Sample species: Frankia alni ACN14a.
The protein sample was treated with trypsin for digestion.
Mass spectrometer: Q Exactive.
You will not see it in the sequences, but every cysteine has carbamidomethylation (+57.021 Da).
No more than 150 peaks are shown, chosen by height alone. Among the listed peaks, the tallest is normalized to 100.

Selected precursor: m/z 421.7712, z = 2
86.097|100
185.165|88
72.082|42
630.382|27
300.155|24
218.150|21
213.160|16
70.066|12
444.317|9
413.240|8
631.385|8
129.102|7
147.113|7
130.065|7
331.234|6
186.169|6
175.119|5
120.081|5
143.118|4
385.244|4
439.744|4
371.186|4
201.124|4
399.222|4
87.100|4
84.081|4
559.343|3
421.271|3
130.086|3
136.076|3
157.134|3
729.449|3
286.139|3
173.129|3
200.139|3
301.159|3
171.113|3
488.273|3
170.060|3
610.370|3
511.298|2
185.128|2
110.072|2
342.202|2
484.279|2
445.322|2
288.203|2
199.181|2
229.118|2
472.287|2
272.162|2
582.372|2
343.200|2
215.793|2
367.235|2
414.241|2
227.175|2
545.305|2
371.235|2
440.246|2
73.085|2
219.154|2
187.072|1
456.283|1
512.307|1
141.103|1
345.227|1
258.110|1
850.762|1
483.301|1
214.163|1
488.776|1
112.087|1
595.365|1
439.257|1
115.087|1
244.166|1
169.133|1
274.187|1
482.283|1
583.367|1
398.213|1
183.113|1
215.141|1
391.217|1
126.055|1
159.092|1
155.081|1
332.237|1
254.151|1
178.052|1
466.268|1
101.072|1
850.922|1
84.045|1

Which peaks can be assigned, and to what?
147.113 → y1 +K
218.150 → y2 +A
331.234 → y3 +I
444.317 → y4 +L
559.343 → y5 +D
630.382 → y6 +A
729.449 → y7 +V
213.160 → b2 +LV
399.222 → b4 +AD
512.307 → b5 +L
129.102 → y1-H2O
130.086 → y1-NH3
200.139 → y2-H2O
201.124 → y2-NH3
185.165 → a2
143.118 → int. VA-CO
157.134 → int. IA-CO
171.113 → int. VA
185.128 → int. IA
187.072 → int. AD
199.181 → int. LI-CO
227.175 → int. LI
229.118 → int. DL
286.139 → int. VAD
300.155 → int. ADL
342.202 → int. DLI
413.240 → int. ADLI
72.082 → imm V
84.081 → imm K-NH3
86.097 → imm L/I
73.085 → imm V isotope
87.100 → imm L/I isotope
186.169 → a2 isotope
214.163 → b2 isotope
219.154 → y2 isotope
301.159 → int. ADL isotope
332.237 → y3 isotope
414.241 → int. ADLI isotope
445.322 → y4 isotope
631.385 → y6 isotope

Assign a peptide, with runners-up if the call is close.
LVADLIAK
Confidence: confident, 99%
Alternatives: none found

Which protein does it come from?
HTH cro/C1-type domain-containing protein (FRAAL1014, Q0RRY6), residues 105 to 112.

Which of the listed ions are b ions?
b2, b4 and b5.

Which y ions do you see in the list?
y1, y2, y3, y4, y5, y6 and y7.

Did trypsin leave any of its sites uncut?
None were missed.